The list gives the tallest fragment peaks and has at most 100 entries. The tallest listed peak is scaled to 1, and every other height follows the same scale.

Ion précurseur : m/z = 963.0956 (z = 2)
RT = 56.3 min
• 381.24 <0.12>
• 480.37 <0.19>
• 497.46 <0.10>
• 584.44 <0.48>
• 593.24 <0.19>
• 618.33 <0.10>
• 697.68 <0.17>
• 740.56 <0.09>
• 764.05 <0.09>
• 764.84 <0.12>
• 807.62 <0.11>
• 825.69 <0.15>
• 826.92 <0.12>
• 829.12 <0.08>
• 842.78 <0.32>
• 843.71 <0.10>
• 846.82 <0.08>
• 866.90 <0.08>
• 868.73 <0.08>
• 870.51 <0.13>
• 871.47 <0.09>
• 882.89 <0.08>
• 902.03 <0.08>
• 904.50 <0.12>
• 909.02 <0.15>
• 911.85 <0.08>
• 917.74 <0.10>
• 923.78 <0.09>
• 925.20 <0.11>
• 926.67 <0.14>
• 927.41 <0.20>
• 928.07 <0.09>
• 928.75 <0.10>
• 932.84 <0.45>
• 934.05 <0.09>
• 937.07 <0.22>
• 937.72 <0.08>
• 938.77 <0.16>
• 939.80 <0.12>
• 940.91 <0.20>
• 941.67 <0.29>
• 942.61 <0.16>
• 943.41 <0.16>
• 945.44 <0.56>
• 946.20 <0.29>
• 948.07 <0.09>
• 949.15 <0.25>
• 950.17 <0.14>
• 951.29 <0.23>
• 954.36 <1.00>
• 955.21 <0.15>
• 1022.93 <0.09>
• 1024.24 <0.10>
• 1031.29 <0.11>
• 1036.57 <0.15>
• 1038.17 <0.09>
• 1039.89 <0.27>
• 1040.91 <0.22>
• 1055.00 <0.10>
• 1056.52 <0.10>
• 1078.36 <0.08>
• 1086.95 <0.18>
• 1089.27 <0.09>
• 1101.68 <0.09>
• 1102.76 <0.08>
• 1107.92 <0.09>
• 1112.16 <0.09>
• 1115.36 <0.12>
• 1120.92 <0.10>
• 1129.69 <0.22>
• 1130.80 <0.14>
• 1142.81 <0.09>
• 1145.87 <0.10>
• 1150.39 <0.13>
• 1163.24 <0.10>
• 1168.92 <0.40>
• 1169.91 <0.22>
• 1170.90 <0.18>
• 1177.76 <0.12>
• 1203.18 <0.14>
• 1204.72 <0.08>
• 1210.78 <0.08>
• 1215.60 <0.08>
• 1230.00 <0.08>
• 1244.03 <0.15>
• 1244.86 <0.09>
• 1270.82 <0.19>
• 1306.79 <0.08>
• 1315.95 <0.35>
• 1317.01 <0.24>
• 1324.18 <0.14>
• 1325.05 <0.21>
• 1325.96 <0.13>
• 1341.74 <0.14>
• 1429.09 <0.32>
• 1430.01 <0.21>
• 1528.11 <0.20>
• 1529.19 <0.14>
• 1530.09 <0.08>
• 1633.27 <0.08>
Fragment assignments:
m/z 480.37: b5-NH3
m/z 497.46: b5
m/z 584.44: y5
m/z 697.68: y6
m/z 740.56: b7-NH3
m/z 764.84: y13(2+)
m/z 825.69: y7
m/z 842.78: y15(2+)
m/z 868.73: b8-H2O
m/z 938.77: y8
m/z 939.80: y8 isotope
m/z 954.36: p-H2O(2+)
m/z 1039.89: y9
m/z 1040.91: y9 isotope
m/z 1168.92: y10
m/z 1169.91: y10 isotope
m/z 1210.78: b11-H2O
m/z 1315.95: y11
m/z 1317.01: y11 isotope
m/z 1429.09: y12
m/z 1430.01: y12 isotope
m/z 1528.11: y13
m/z 1529.19: y13 isotope
m/z 1633.27: b15-H2O
Likeliest peptide: QLGVVLFETLQLPVIKK
Confidence: 0.99
Modified residues: none; Calculated monoisotopic mass: 1924.1761 Da; Error: +0.3 ppm; Matched intensity: 36%; Bond coverage: 10 of 16; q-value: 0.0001; Precursor neutral mass: 1924.177 Da; Residues whose order the peaks leave open: Q1-L2, G3-V4, P13-K17

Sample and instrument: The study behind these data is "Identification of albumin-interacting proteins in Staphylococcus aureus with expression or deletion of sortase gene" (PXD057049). Organism of origin: Staphylococcus aureus. Sample details: genotype: srtA deletion; treatment: albumin bait; extract: albumin pull-down. Proteolysis was carried out with trypsin. Fragment spectra were generated by CID and measured on LTQ Orbitrap Elite. The fragment scans are low resolution (about ±0.5 m/z).